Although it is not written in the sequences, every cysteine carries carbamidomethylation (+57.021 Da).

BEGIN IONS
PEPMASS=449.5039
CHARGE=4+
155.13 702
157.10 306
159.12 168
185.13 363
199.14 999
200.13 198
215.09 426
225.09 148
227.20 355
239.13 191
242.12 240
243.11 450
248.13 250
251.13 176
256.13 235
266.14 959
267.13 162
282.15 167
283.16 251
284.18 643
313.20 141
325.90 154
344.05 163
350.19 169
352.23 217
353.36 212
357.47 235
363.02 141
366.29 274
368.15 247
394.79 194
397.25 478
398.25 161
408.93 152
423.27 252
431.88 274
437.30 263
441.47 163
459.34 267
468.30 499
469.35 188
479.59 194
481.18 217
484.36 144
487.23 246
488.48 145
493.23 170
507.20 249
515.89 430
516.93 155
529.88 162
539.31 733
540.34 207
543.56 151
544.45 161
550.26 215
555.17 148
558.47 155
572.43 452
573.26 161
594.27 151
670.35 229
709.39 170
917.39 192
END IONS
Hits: {"LLETHIHNQGLAAIEK[Label:13C(6)15N(2)]": "99%"}
Chemical formula: C73[13C]6H131N21[15N]2O24 | Calculated monoisotopic mass: 1793.9879 Da | Backbone bonds with an ion: 10 of 15 | Precursor neutral mass: 1793.986 Da | Order not fixed by the main ion series: E3-T4, I6-Q9
Ion assignments: 155.13 = y1; 199.14 = a2; 227.20 = b2; 266.14 = y2-H2O; 284.18 = y2; 397.25 = y3; 398.25 = y3 M+1; 468.30 = y4; 469.35 = y4 M+1; 539.31 = y5; 540.34 = y5 M+1; 572.43 = b10++; 594.27 = b5; 670.35 = y12++; 709.39 = y7

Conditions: Organism(s): Homo sapiens. Measured on Orbitrap Fusion. Fragments were measured at unit resolution, so match them within 0.5 m/z.